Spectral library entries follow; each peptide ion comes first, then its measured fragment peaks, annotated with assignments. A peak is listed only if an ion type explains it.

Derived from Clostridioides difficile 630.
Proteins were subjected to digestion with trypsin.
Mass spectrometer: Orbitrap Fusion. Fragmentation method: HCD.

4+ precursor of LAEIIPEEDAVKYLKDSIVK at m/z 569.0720
147.1129 20 y1+
157.1336 48 a2+
173.0917 8 int. AE-CO
183.1129 8 int. SI-H2O
185.1286 55 b2+
199.1079 18 int. PE-CO
199.1808 15 int. II-CO
201.0871 36 int. AE
201.1224 4 int. SI
215.1390 44 y4-NH3++
225.1228 6 int. EI-H2O
227.1028 26 int. PE
227.1753 7 int. II
228.1710 6 y2-H2O+
243.1340 33 int. EI
246.1814 20 y2+
286.1756 6 a3+
314.1711 83 b3+
316.1132 7 int. EDA
356.1456 16 int. PEE
356.2191 4 int. EII
399.2604 16 a4+
427.2553 27 b4+
444.2476 4 int. LKDS
446.2972 19 y4+
471.1720 19 int. PEED
483.2865 5 y8++
540.3389 5 b5+
542.2095 22 int. PEEDA
543.3130 4 y5-H2O+
547.3388 8 y9++
561.3252 15 y5+
578.6493 41 y15+++
641.2775 18 int. PEEDAV
689.4279 15 y6+
689.9031 13 y12++
690.4075 16 y12++ isotope
736.3804 4 b13++
754.4247 28 y13++
809.9330 6 y14-H2O++
818.9443 24 y14++
858.4688 7 y15-H2O++
867.4714 100 y15++
924.0067 10 y16++
924.5163 15 y16++ isotope
947.5536 11 y8-H2O+
948.5453 5 y8-NH3+
965.5679 32 y8+
1093.6605 23 y9+
1192.7367 8 y10+
1263.7570 5 y11+
Match probability: 99%

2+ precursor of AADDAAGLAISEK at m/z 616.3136
147.1125 26 y1+
159.0759 13 int. AD-CO
171.1127 9 int. GL
187.0715 23 int. AD
231.0608 22 int. DD
242.1503 27 int. AGL
258.1095 36 b3+
276.1553 18 y2+
302.0977 66 int. ADD
313.1859 20 int. AAGL
355.1263 15 b4-H2O+
363.1871 87 y3+
373.1343 55 b4+
426.1620 13 b5-H2O+
444.1748 18 b5+
476.2755 40 y4+
547.3074 43 y5+
660.3932 15 y6+
717.4150 100 y7+
788.4506 82 y8+
859.4854 37 y9+
974.5161 28 y10+
1089.5419 37 y11+
Match probability: 99%

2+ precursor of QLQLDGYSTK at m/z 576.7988
147.1124 52 y1+
214.1550 74 a2+
224.1405 41 b2-H2O+
225.1222 41 b2-NH3+
242.1496 38 b2+
248.1602 32 y2+
251.1028 15 int. YS
335.1935 67 y3+
352.1964 27 b3-H2O+
353.1811 68 b3-NH3+
447.2204 15 y8-H2O++
498.2567 12 y4+
555.2769 100 y5+
567.7939 33 precursor-H2O++
580.3072 16 b5-H2O+
670.3006 76 y6+
783.3889 69 y7+
893.4410 14 y8-H2O+
894.4223 56 y8-NH3+
911.4427 31 y8+
Match probability: 99%

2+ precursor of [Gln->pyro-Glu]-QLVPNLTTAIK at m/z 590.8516
147.1126 16 y1+
184.1078 17 int. PN-CO
197.1289 24 a2+
212.1027 56 int. PN
260.1973 18 y2+
325.1846 27 int. PNL
420.7452 38 y8-NH3++
429.2581 86 y8++
432.2769 22 y4+
533.3287 55 y5+
598.3196 24 int. PNLTTA
646.4166 47 y6+
760.4567 55 y7+
857.5134 100 y8+
Match probability: 99%